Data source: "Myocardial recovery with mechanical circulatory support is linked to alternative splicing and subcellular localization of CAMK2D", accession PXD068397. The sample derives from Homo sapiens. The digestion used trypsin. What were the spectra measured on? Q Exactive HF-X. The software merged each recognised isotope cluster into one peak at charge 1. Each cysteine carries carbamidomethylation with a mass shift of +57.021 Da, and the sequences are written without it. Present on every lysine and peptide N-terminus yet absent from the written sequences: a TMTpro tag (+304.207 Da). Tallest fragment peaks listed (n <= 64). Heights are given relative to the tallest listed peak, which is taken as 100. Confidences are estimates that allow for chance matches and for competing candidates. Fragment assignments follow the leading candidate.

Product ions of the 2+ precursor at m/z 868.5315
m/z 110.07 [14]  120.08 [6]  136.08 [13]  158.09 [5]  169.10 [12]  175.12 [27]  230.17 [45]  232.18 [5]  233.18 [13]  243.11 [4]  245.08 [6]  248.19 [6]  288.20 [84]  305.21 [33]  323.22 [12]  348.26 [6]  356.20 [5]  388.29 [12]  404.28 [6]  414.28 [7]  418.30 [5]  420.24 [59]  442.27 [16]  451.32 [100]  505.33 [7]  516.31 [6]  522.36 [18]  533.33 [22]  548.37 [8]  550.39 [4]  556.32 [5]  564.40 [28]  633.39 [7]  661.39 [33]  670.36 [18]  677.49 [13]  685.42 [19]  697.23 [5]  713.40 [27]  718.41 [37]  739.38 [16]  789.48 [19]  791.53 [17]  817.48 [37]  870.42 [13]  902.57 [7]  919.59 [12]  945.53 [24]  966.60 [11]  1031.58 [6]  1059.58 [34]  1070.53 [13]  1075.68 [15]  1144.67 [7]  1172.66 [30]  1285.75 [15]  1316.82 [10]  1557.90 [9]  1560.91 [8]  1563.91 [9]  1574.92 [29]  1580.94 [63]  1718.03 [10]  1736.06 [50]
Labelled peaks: 451.32 is y1 +K | 564.40 is y2 +L | 677.49 is y3 +L | 791.53 is y4 +N | 919.59 is y5 +Q | 1075.68 is y7 +GV | 1316.82 is y9 +LQ | 420.24 is b1 +D | 533.33 is b2 +L | 661.39 is b3 +Q | 718.41 is b4 +G | 817.48 is b5 +V | 945.53 is b6 +Q | 1059.58 is b7 +N | 1172.66 is b8 +L | 1285.75 is b9 +L | 902.57 is y5-NH3 | 505.33 is a2 | 633.39 is a3 | 789.48 is a5 | 1031.58 is a7 | 1144.67 is a8 | 1736.06 is precursor | 243.11 is int QN | 356.20 is int QNL | 305.21 is tag ion
Putative peptide: DLQGVQNLLK, 99%
Modifications: only the fixed ones; Formula: C65[13C]14H136N16[15N]4O22; Theoretical neutral mass: 1735.0489 Da; Bond coverage: 9 of 9; Species: Homo sapiens; Order not shown by the fragments: none